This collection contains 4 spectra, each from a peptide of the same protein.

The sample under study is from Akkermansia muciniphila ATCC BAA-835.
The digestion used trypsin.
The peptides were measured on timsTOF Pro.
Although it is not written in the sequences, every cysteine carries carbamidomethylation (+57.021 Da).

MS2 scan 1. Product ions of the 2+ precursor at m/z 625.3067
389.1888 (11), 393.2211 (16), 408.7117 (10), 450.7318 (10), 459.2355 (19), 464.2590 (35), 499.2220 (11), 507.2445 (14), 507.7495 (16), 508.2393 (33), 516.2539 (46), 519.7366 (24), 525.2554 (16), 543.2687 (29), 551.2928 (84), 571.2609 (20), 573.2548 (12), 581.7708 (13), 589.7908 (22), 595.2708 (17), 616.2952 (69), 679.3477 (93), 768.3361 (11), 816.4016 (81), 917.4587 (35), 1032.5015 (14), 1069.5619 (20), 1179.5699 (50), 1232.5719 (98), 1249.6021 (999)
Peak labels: 393.2211 (y3); 464.2590 (y4); 551.2928 (y5); 679.3477 (y6); 816.4016 (y7); 408.7117 (y7++); 917.4587 (y8); 459.2355 (y8++); 516.2539 (y9++); 589.7908 (y10++); 571.2609 (b5); 507.2445 (y9-H2O++); 507.7495 (y9-NH3++); 768.3361 (b7-H2O); 543.2687 (a5); 616.2952 (precursor-H2O++); 1249.6021 (precursor)
Proposed peptides:
- AFNTHQSAFAR, 0.99

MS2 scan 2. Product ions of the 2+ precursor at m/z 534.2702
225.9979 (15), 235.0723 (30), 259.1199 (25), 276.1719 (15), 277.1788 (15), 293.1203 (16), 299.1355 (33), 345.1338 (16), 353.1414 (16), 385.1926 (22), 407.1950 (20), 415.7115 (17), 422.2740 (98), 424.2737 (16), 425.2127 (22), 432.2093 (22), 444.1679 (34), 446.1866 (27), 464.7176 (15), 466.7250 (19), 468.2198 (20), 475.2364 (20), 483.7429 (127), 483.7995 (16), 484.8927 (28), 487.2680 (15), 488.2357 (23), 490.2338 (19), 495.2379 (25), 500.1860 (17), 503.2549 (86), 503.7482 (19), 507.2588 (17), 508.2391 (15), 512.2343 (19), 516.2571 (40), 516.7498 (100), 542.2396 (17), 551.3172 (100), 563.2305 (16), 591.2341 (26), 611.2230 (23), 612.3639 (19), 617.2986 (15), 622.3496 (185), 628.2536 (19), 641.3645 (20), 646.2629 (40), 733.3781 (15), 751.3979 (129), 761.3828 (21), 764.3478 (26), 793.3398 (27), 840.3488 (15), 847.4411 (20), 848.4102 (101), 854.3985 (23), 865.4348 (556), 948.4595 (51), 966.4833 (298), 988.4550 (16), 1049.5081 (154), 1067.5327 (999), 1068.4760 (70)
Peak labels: 422.2740 (y3); 551.3172 (y4); 622.3496 (y5); 751.3979 (y6); 865.4348 (y7); 966.4833 (y8); 483.7429 (y8++); 446.1866 (b4); 646.2629 (b6); 793.3398 (b7); 733.3781 (y6-H2O); 848.4102 (y7-NH3); 948.4595 (y8-H2O); 475.2364 (y8-NH3++); 299.1355 (b3-H2O); 628.2536 (b6-H2O); 1067.5327 (precursor); 444.1679 (internal NEAE)
Proposed peptides:
- TTNEAEFKK, 0.99

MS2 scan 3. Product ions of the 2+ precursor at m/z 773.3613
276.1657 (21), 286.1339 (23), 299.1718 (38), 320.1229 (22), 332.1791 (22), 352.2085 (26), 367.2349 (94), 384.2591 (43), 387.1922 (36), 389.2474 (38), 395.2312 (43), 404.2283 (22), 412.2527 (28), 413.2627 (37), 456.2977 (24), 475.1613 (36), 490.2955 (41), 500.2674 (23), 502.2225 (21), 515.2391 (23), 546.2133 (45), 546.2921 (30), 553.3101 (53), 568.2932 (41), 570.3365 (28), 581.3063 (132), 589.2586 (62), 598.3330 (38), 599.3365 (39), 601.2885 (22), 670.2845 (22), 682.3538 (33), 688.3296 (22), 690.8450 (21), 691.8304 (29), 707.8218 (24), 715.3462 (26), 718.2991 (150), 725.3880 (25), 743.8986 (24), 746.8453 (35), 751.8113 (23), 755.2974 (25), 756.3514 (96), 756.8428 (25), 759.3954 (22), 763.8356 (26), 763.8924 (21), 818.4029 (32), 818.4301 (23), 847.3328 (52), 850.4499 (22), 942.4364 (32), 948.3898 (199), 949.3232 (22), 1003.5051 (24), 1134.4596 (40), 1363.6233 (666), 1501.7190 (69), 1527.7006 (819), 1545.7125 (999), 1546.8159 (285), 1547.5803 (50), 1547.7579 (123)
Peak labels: 387.1922 (y3); 589.2586 (y5); 718.2991 (y6); 847.3328 (y7); 948.3898 (y8); 1134.4596 (y9); 299.1718 (b3); 412.2527 (b4); 598.3330 (b5); 395.2312 (b4-NH3); 581.3063 (b5-NH3); 682.3538 (b6-NH3); 384.2591 (a4); 570.3365 (a5); 1545.7125 (precursor)
Proposed peptides:
- QIGLWTEEDSPDR, 0.99

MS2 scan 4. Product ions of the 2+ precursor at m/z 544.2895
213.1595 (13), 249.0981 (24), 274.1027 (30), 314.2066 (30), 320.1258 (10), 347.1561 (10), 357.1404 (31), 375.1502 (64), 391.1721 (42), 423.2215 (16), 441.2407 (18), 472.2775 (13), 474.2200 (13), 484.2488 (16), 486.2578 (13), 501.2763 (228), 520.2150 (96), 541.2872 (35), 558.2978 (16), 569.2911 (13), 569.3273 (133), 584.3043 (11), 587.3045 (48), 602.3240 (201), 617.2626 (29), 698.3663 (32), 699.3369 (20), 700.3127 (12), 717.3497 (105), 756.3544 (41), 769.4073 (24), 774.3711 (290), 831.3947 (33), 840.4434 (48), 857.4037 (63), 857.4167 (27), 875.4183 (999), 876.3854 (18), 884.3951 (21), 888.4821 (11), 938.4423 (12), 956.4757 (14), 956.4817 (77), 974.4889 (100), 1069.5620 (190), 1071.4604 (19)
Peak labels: 501.2763 (y5); 602.3240 (y6); 717.3497 (y7); 774.3711 (y8); 875.4183 (y9); 974.4889 (y10); 213.1595 (b2); 314.2066 (b3); 486.2578 (b5); 587.3045 (b6); 484.2488 (y5-NH3); 699.3369 (y7-H2O); 756.3544 (y8-H2O); 857.4167 (y9-H2O); 956.4817 (y10-H2O); 569.2911 (b6-H2O); 274.1027 (internal TGD); 375.1502 (internal TGDT)
Proposed peptides:
- IVTGDTPGTAR, 0.99

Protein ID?
P-type Ca(2+) transporter (Amuc_0218, B2UMB2).

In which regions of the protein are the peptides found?
TTNEAEFKK (174-182), IVTGDTPGTAR (553-563), QIGLWTEEDSPDR (568-580), AFNTHQSAFAR (839-849).

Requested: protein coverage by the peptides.
covered=44; length=918 residues; coverage=5%